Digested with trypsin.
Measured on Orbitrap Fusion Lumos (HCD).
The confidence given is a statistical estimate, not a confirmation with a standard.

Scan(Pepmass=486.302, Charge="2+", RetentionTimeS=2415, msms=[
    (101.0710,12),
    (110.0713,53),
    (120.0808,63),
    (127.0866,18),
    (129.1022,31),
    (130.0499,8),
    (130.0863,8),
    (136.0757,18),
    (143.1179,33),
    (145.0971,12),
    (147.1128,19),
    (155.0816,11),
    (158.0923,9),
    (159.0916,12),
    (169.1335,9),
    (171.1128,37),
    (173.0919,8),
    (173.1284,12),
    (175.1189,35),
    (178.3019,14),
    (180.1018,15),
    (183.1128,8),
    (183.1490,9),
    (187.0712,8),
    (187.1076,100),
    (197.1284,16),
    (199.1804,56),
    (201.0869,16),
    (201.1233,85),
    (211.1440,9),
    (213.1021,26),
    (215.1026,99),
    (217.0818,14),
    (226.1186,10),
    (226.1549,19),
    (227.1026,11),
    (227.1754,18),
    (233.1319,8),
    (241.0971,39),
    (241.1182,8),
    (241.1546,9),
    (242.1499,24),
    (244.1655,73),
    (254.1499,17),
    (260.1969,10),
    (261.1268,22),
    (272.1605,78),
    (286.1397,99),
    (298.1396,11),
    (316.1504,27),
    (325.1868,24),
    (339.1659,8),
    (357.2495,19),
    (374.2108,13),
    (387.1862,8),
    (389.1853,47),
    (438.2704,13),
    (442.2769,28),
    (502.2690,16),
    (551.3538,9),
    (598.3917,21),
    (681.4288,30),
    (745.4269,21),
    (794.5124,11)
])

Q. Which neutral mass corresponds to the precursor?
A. The neutral mass is 970.589 Da, from (m/z − 1.00728) × 2.

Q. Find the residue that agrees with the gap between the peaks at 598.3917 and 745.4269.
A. Subtraction gives 147.0352, which matches the residue mass of methionine (M) with oxidation (147.0354).

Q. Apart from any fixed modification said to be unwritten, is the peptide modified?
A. Yes: oxidation on M3.

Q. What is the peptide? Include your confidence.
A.
  LLM[+15.9949]LQLPK	almost certain, 99%

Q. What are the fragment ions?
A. imm. Q (101.0710) | y1-H2O (129.1022) | y1-NH3 (130.0863) | y1 (147.1128) | a2 (199.1804) | y2-H2O (226.1549) | b2 (227.1754) | y2 (244.1655) | y3 (357.2495) | b3 (374.2108) | b5-CH4SO (551.3538) | y5 (598.3917) | y6-CH4SO (681.4288) | y6 (745.4269) | y7-CH4SO (794.5124)

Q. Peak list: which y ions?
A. y1, y2, y3, y5 and y6.